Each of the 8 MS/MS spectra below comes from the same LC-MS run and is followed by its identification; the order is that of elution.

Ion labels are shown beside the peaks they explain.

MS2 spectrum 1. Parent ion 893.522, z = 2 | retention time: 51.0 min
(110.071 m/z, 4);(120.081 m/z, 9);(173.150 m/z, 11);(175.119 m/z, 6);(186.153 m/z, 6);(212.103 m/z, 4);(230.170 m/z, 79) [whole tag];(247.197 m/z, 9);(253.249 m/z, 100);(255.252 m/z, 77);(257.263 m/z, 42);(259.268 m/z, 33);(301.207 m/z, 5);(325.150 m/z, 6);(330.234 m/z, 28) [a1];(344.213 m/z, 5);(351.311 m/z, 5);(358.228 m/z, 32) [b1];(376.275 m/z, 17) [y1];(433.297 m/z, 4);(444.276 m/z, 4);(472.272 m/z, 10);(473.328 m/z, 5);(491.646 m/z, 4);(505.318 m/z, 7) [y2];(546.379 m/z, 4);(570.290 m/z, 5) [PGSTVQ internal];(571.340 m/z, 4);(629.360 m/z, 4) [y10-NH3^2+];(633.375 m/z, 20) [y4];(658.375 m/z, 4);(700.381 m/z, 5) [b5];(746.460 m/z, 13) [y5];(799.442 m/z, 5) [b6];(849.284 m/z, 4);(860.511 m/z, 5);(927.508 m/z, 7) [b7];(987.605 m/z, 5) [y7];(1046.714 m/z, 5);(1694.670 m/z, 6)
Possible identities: {"(tmt)-QPGSTVQILGAEK(tmt)": "90%"}
Share of listed intensity explained: 38% | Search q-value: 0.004

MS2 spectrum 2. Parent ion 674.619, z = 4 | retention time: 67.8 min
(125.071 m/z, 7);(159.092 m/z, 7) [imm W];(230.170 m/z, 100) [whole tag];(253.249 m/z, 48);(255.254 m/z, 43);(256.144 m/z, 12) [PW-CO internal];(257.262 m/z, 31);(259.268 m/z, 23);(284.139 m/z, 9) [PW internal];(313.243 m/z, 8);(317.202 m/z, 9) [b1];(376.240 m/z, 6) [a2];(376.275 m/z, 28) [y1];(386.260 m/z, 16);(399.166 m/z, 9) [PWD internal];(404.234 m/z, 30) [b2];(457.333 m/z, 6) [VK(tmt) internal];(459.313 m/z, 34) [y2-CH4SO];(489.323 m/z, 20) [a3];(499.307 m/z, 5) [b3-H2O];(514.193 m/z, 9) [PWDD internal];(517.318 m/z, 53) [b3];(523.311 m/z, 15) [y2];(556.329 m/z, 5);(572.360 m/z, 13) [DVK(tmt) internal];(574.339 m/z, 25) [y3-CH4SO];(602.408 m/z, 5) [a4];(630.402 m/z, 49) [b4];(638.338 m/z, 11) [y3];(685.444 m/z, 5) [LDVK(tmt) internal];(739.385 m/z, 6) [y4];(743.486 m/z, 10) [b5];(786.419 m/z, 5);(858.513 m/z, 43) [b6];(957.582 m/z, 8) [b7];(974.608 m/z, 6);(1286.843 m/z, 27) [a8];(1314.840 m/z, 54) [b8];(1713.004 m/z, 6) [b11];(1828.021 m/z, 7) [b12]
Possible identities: {"(tmt)-SSILLDVK(tmt)PWDDETDM(ox)K(tmt)": "99%"}
Share of listed intensity explained: 76% | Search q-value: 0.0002

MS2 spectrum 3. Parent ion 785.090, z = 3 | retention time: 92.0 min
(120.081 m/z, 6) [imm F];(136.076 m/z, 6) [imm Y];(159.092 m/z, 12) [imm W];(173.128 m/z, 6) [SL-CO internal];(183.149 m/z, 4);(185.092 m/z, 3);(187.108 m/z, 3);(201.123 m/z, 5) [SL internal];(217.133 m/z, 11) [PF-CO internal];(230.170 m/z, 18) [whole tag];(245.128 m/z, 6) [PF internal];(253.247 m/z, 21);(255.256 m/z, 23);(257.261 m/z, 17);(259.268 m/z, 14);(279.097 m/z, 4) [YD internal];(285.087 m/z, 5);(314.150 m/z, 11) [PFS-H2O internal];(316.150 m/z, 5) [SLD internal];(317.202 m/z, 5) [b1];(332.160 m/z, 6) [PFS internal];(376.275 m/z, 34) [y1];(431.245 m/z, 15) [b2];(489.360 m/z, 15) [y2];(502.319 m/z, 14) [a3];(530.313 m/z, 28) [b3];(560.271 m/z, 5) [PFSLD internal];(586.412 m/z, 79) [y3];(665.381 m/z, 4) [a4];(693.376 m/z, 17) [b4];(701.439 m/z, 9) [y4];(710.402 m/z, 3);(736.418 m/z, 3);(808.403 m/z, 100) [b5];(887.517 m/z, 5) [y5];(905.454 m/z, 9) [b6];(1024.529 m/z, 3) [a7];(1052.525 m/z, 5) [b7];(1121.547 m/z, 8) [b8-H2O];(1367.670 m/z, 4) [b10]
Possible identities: {"(tmt)-SNVYDPFSLDVWDPLK(tmt)": "99%"}
Share of listed intensity explained: 83% | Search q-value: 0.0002

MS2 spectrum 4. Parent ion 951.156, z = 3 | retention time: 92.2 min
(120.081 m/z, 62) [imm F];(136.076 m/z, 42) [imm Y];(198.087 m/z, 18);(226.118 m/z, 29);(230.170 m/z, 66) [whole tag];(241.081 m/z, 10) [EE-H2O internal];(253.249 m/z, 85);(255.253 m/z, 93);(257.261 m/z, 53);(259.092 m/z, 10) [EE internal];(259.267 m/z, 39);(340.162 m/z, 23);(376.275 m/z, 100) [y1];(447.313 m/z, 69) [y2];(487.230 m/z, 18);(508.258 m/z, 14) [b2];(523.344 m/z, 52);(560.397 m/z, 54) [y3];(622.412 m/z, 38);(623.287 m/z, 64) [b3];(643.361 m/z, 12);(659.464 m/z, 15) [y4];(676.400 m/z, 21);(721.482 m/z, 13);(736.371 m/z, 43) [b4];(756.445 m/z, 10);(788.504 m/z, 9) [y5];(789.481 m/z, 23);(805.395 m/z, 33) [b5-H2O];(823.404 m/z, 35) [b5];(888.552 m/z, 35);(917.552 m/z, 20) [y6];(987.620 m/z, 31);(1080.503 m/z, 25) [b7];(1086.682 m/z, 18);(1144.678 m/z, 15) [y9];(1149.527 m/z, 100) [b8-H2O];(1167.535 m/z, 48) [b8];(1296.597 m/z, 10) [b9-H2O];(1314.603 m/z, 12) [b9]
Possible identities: {"(tmt)-YDDLSEQSFYMVGGIEEVIAK(tmt)": "99%"}
Share of listed intensity explained: 58% | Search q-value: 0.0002

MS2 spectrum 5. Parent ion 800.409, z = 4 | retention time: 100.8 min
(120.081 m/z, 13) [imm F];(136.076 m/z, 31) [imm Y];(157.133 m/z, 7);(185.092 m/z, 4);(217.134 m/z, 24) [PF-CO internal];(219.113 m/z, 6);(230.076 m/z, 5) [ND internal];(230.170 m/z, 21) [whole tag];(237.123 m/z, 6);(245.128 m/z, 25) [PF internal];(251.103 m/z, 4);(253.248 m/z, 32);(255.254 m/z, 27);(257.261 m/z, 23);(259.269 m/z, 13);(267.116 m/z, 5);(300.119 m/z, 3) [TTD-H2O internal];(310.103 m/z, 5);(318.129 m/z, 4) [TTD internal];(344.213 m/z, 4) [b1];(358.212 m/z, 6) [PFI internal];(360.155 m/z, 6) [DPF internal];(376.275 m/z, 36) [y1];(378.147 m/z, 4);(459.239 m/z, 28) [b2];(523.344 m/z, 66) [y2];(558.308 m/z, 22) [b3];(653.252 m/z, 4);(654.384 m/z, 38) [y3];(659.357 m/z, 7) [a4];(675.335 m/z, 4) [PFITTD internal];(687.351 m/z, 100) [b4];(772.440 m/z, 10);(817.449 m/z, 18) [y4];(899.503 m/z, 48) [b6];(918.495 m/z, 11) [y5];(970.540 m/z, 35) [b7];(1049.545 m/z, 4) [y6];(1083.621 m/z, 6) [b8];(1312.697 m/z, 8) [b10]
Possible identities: {"(tmt)-NDVELVAINDPFITTDYMTYMFK(tmt)": "99%"}
Share of listed intensity explained: 79% | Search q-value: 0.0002

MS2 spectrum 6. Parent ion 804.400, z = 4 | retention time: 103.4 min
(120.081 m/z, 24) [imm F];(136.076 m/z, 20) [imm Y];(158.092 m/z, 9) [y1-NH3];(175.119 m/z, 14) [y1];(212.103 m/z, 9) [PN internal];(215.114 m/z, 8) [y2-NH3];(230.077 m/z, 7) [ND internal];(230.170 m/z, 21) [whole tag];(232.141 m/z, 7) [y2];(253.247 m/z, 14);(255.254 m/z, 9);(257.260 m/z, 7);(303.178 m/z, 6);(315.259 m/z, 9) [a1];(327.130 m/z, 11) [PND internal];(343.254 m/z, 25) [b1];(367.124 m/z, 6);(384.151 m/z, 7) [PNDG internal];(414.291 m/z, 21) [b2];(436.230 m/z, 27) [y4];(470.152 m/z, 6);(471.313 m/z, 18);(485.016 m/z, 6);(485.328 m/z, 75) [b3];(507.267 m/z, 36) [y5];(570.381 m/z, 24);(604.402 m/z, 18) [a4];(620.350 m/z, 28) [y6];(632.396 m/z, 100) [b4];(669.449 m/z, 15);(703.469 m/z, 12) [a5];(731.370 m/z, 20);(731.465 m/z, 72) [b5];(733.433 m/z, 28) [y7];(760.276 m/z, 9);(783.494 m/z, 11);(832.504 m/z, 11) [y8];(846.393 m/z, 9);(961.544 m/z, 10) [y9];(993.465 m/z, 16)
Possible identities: {"[+229.1629]-IAAFVPNDGC[+45.9877]LNYIEENDEVLIAGFGR": "90%"}

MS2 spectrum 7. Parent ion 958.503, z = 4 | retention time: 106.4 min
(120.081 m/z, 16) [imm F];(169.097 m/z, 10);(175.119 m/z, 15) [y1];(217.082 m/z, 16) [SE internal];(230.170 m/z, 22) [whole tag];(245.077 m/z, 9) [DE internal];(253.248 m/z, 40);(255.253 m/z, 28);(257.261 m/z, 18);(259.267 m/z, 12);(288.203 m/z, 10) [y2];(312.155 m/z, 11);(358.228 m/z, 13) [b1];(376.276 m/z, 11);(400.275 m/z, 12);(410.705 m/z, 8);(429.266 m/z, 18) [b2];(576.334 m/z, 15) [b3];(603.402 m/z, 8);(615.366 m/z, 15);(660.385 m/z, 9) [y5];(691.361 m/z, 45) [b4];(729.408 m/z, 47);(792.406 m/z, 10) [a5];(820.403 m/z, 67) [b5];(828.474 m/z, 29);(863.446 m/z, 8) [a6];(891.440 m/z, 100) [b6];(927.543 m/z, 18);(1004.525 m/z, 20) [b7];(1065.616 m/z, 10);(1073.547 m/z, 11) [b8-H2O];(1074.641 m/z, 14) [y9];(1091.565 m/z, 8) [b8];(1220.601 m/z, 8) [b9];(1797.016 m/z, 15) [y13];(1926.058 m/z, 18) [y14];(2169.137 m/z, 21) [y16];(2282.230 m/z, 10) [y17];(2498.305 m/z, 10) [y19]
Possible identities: {"(tmt)-QAFDEAISELDTLNEESYK(tmt)DSTLIMQLLR": "99%"}
Share of listed intensity explained: 65% | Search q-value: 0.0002
Looks chimeric with: (tmt)-AVSQNVVPALESVFFDLNFTPNEFDSFDEVHGLYEGGIK(tmt), 5+, precursor 958.69. Ions: y1 376.276, b2 400.275, y4 603.402, b4 615.366, b5 729.408, b6 828.474, b7 927.543, y8 1065.616

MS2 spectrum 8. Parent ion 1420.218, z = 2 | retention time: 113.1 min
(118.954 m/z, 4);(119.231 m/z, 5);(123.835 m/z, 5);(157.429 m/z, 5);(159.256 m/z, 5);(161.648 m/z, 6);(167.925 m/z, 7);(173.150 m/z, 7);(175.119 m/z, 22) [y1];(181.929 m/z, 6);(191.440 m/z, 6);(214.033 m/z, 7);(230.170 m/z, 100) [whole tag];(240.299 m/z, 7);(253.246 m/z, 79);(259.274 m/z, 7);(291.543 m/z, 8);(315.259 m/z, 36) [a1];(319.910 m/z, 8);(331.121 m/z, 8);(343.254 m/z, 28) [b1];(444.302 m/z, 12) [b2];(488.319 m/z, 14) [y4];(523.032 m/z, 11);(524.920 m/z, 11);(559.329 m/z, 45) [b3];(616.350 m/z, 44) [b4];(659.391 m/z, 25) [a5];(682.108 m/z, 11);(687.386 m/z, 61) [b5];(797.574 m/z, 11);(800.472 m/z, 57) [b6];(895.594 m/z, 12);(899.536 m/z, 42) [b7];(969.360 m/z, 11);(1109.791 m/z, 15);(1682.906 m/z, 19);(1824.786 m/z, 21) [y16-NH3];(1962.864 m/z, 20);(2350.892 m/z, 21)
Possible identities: {"[+229.1629]-ITDGALVVVDC[+45.9877]VEGVC[+45.9877]VQTETVLR": "90%"}

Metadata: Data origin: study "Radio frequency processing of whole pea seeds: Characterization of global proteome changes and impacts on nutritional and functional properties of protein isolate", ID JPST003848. Organism of origin: Lathyrus oleraceus subsp. oleraceus. Experimental condition: material: seed protein isolate. Digest: trypsin. Spectra were acquired on Q Exactive.